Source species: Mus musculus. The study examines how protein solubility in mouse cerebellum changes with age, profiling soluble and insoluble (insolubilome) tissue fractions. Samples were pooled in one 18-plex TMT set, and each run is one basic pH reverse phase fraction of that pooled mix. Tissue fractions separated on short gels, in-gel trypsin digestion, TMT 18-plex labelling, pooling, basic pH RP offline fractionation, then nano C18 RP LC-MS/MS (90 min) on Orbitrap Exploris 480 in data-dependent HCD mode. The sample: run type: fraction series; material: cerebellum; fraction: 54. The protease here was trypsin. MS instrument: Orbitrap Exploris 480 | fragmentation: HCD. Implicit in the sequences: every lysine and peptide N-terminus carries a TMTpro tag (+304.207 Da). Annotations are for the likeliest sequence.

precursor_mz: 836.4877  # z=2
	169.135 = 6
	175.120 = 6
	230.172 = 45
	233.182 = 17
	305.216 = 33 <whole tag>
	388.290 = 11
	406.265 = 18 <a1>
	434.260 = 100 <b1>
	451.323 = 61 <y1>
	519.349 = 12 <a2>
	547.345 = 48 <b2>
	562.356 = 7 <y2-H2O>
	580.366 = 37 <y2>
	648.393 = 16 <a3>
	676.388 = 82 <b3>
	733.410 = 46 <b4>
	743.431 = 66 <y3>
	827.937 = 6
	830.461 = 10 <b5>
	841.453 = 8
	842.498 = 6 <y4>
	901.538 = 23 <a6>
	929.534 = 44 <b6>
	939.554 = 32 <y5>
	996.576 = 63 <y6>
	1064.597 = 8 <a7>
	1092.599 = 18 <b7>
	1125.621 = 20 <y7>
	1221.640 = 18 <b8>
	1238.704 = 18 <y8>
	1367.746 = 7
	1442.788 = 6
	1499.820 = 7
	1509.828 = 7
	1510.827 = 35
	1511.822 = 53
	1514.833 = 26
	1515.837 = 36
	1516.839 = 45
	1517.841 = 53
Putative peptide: ELEGPVYEK
Conf.: probable
Modifications: only the fixed ones; Molecular formula: C64[13C]14H124N12[15N]4O23; Calculated monoisotopic mass: 1670.9376 Da; Mass error: +13.9 ppm; Share of listed intensity explained: 68%; Backbone bonds with an ion: 8 of 8; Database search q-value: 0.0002; From protein: SLIT-ROBO Rho GTPase-activating protein 3 (Srgap3, Q812A2); Location: 699-707; Organism: Mus musculus; Measured neutral mass: 1670.961 Da